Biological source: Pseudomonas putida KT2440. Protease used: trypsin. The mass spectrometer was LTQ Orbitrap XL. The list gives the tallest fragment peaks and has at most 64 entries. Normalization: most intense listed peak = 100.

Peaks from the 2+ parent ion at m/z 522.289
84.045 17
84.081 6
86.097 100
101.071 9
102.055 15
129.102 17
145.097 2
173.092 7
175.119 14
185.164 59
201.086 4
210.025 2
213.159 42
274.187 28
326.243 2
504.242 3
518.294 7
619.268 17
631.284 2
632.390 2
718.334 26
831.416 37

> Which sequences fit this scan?
VLLVDDDVR (prob. 99%)

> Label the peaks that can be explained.
ion	m/z
L/I immonium	86.097
a2	185.164
b2	213.159
y7	831.416
y2	274.187
y6	718.334
y5	619.268
y1	175.119
y4	504.242
b3	326.243

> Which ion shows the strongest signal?
The peak at m/z 86.097 belongs to L/I immonium, i.e. the immonium ion of leucine or isoleucine.

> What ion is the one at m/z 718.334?
Ion: y6. m/z: 718.334. Corresponds to the last 6 residues (VDDDVR), charge 1+.